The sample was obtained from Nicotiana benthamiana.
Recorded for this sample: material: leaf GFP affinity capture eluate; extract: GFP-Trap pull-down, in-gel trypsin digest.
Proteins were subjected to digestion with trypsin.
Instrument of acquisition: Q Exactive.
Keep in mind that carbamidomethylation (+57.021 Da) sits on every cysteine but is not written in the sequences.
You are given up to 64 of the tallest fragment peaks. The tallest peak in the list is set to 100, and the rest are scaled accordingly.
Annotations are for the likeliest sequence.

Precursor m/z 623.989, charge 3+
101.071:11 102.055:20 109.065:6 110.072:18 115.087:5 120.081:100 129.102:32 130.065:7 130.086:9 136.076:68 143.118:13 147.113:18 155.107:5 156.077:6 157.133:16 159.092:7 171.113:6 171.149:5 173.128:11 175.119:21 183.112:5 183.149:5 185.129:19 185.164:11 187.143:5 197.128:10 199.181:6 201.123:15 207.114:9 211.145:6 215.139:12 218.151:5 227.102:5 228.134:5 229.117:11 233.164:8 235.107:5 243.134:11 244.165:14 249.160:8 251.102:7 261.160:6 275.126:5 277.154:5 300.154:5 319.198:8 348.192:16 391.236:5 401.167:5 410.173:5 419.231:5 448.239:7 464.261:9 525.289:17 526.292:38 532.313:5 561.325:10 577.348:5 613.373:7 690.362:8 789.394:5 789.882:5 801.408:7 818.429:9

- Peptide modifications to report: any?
  The answer is no.

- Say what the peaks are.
  147.11	y_1
218.15	y_2
319.20	y_3
448.24	y_4
561.33	y_5
690.36	y_6
818.43	y_7
185.13	b_2
348.19	b_3
532.31	b_5
129.10	y_1-H2O
130.09	y_1-NH3
201.12	y_2-NH3
157.13	a_2
300.15	ALD internal
419.23	AYIA internal
101.07	Q immonium
102.06	E immonium
136.08	Y immonium

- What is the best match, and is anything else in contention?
  LAYIALDYEQELETAK
Estimated confidence: high
Competing matches: n/a

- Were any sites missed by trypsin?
  No missed cleavages.

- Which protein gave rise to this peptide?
  Actin-93 (P93371, Nicotiana tabacum), residues 198 to 213; number of other genes with the same peptide: 4.

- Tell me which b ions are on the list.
  b2, b3 and b5.

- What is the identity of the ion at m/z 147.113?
  The peak at m/z 147.113 is y_1: the last residue (K), charge 1+.